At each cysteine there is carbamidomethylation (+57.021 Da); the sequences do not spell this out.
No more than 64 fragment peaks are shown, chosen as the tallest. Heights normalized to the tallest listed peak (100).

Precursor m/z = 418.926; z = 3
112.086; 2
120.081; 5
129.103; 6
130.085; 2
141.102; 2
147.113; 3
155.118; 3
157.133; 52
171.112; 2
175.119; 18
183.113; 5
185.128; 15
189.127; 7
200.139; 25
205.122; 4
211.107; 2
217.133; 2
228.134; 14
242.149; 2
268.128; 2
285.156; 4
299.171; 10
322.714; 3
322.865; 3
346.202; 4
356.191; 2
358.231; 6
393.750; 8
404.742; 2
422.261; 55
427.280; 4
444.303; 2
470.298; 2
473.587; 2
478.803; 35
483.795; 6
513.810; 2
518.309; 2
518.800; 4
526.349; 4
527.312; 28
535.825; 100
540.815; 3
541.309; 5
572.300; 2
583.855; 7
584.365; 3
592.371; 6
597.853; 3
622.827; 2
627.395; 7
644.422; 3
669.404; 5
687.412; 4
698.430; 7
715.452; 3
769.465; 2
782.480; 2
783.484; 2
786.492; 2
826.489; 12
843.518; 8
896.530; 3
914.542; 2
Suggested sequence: ALNLGAATVLRR (99%)
Molecular formula: C54H99N19O15; Explained intensity: 81%; Order not shown by the fragments: T8-V9, L10-R11
Marked peaks: [(112.086, "imm R-NH3"), (157.133, "a2"), (171.112, "int(LG)"), (175.119, "y1"), (185.128, "b2"), (200.139, "int(LN-CO)"), (228.134, "int(LN)"), (242.149, "int(LGA)"), (285.156, "int(NLG)"), (299.171, "b3"), (322.714, "y5^2"), (356.191, "int(NLGA)"), (358.231, "y6^2"), (393.750, "y7^2"), (422.261, "y8^2"), (427.280, "y3-NH3"), (444.303, "y3"), (478.803, "y9^2"), (526.349, "y4-NH3"), (527.312, "y10-NH3^2"), (535.825, "y10^2"), (583.855, "y11-NH3^2"), (592.371, "y11^2"), (627.395, "y5-NH3"), (644.422, "y5"), (698.430, "y6-NH3"), (715.452, "y6"), (769.465, "y7-NH3"), (786.492, "y7"), (826.489, "y8-NH3"), (843.518, "y8")]

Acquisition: Sample conditions: run type: standard. Fragmentation | HCD. Material: synthetic peptides.